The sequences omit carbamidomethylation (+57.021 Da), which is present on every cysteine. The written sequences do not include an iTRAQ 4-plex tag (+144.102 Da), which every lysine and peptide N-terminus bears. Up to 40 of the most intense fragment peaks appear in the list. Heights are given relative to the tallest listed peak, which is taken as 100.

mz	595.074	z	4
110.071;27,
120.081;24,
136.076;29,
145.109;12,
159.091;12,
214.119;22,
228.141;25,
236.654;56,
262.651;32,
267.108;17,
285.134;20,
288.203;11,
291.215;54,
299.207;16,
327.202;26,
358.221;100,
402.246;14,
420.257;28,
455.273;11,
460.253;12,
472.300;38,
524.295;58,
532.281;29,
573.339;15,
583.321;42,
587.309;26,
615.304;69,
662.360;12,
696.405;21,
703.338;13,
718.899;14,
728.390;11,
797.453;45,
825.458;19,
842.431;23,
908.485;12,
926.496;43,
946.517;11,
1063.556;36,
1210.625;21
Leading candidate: VNPCIGGVILFHETLYEK
Confidence: 99%
Chemical formula: C104[13C]6H173N25[15N]2O29S; Matched intensity: 73%; Cleavages seen: 15 of 17; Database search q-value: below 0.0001; Protein: Fructose-bisphosphate aldolase (Aldoart1, A6ZI46); Position in protein: 125-142; Stretches of unproven order: V1-N2
Peak labels: 110.07 [H immonium] | 120.08 [F immonium] | 136.08 [Y immonium] | 145.11 [cleaved tag] | 214.12 [int. GGV] | 267.11 [int. HE] | 285.13 [int. FH] | 291.22 [y1+] | 327.20 [int. IGGV] | 358.22 [b2+] | 402.25 [y2-H2O+] | 420.26 [y2+] | 455.27 [b3+] | 532.28 [y7++] | 583.32 [y3+] | 587.31 [a4+] | 615.30 [b4+] | 662.36 [y9++] | 696.41 [y4+] | 718.90 [y10++] | 728.39 [b5+] | 797.45 [y5+] | 825.46 [y13++] | 842.43 [b7+] | 908.49 [y6-H2O+] | 926.50 [y6+] | 1063.56 [y7+] | 1210.63 [y8+]

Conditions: Taxon: Mus musculus. The sample: material: sperm; itraq mix: Cmtm4 knockout and wild type. Protease: trypsin. The instrument was Q Exactive.